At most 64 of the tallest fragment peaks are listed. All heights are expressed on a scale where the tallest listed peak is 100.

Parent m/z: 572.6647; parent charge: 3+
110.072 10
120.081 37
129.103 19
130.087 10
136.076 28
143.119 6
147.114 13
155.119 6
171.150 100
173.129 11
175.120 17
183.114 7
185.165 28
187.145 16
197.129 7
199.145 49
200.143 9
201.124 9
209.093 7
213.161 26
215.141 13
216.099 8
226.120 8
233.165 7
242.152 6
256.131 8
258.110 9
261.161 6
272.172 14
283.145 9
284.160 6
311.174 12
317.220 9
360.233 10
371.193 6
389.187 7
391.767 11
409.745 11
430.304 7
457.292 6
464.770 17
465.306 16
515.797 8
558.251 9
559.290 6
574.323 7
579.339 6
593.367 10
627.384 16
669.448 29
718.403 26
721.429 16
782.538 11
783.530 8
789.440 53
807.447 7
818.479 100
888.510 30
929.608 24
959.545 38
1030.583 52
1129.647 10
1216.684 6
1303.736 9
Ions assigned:
mz,ion
175.120,y1 +R
272.172,y2 +P
457.292,y4 +GK
718.403,y6 +FN
789.440,y7 +A
888.510,y8 +V
959.545,y9 +A
1030.583,y10 +A
515.797,y10^2
1129.647,y11 +V
1216.684,y12 +S
199.145,b2 +VV
171.150,a2
185.165,int. VL-CO
187.145,int. LT-CO
197.129,int. LT-H2O
213.161,int. VL
215.141,int. LT
242.152,int. VAA
120.081,F immonium
Sequences that fit:
  VVLTSSVAAVAFNGKPR (99%)
Backbone bonds with an ion: 11 of 16 | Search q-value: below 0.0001

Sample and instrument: Protein cleavage by trypsin. These are HCD spectra.